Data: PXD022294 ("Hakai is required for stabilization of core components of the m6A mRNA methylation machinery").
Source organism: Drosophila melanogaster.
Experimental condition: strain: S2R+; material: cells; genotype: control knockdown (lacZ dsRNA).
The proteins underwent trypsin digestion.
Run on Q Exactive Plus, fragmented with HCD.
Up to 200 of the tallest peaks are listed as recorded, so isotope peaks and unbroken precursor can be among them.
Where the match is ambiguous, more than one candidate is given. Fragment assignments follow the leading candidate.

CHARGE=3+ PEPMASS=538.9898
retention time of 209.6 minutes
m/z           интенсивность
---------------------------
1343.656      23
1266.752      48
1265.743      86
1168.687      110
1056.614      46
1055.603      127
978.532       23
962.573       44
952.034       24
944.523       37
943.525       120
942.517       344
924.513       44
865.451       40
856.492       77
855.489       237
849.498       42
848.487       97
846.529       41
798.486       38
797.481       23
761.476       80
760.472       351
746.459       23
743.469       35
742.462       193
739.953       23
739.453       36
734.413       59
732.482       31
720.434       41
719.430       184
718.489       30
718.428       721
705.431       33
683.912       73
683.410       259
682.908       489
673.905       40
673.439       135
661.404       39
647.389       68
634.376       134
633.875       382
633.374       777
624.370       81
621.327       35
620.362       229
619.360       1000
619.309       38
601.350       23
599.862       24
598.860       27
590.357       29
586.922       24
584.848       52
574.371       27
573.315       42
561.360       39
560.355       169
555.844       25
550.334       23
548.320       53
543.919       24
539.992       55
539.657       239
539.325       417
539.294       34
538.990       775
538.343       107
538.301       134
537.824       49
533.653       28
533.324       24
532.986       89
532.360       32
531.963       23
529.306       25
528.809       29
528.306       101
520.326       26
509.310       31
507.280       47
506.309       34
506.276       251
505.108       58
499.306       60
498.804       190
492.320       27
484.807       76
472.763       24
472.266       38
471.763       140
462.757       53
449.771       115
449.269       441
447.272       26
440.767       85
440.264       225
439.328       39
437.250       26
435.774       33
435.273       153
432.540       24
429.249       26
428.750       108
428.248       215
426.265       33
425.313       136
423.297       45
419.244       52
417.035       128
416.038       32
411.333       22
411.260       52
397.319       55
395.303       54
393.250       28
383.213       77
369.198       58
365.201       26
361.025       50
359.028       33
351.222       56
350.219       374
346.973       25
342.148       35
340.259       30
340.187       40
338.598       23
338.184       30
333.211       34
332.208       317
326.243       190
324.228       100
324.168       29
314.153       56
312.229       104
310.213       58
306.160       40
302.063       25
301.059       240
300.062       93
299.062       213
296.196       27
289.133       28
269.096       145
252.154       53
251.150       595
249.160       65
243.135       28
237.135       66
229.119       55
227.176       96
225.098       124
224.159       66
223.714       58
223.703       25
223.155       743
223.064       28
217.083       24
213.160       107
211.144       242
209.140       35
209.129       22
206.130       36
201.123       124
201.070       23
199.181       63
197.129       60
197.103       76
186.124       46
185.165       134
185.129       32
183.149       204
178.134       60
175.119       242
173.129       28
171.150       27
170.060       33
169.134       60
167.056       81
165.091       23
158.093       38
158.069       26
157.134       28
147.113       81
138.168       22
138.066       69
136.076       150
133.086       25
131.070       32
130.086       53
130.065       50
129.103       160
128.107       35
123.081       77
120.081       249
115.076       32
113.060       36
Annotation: 175.12 y1 +R; 306.16 y2 +M; 419.24 y3 +L; 506.28 y4 +S; 619.36 y5 +L; 718.43 y6 +V; 855.49 y7 +H; 428.25 y7 2+; 942.52 y8 +S; 471.76 y8 2+; 1055.60 y9 +L; 528.31 y9 2+; 1168.69 y10 +L; 584.85 y10 2+; 1265.74 y11 +P; 633.37 y11 2+; 682.91 y12 2+ +V; 739.45 y13 2+ +I; 251.15 b2 +HI; 350.22 b3 +V; 447.27 b4 +P; 560.36 b5 +L; 673.44 b6 +L; 760.47 b7 +S; 449.27 b8 2+ +H; 498.80 b9 2+ +V; 598.86 b11 2+ +LS; 158.09 y1-NH3; 289.13 y2-NH3; 601.35 y5-H2O; 924.51 y8-H2O; 462.76 y8-H2O 2+; 624.37 y11-H2O 2+; 673.91 y12-H2O 2+; 332.21 b3-H2O; 742.46 b7-H2O; 440.26 b8-H2O 2+; 223.16 a2; 532.36 a5; 732.48 a7; 532.99 p-H2O 3+; 538.99 p 3+; 169.13 int. VP-CO; 173.13 int. LS-CO; 183.15 int. PL-CO; 185.17 int. IV-CO; 197.10 int. SH-CO; 197.13 int. VP; 199.18 int. LL-CO; 201.12 int. LS; 209.14 int. HV-CO; 211.14 int. PL; 213.16 int. IV; 225.10 int. SH; 227.18 int. LL; 237.14 int. HV; 310.21 int. IVP; 324.17 int. SHV; 324.23 int. PLL; 338.18 int. LSH; 411.26 int. PLLS; 423.30 int. IVPL; 437.25 int. LSHV; 548.32 int. PLLSH; 647.39 int. PLLSHV; 224.16 a2 isotope; 252.15 b2 isotope; 333.21 b3-H2O isotope; 351.22 b3 isotope; 428.75 y7 2+ isotope; 429.25 y7 2+ 2nd isotope; 440.77 b8-H2O 2+ isotope; 449.77 b8 2+ isotope; 472.27 y8 2+ isotope; 472.76 y8 2+ 2nd isotope; 499.31 b9 2+ isotope; 507.28 y4 isotope; 528.81 y9 2+ isotope; 529.31 y9 2+ 2nd isotope; 533.32 p-H2O 3+ isotope; 539.33 p 3+ isotope; 539.66 p 3+ 2nd isotope; 539.99 p 3+ 3rd isotope; 561.36 b5 isotope; 620.36 y5 isotope; 633.88 y11 2+ isotope; 634.38 y11 2+ 2nd isotope; 683.41 y12 2+ isotope; 683.91 y12 2+ 2nd isotope; 719.43 y6 isotope; 720.43 y6 2nd isotope; 739.95 y13 2+ isotope; 743.47 b7-H2O isotope; 761.48 b7 isotope; 856.49 y7 isotope; 943.53 y8 isotope; 944.52 y8 2nd isotope; 1056.61 y9 isotope; 1266.75 y11 isotope
Putative peptide: HIVPLLSHVLSLMR
Certainty: very high
PTMs: none | Molecular formula: C74H127N21O17S | Mass error: +2.2 ppm | Cleavages seen: 13 of 13 | From protein: RanBP21 (Ranbp21, Q9BP41) | Protein positions: 785-798 | Organism: Drosophila melanogaster | Measured neutral mass: 1613.948 Da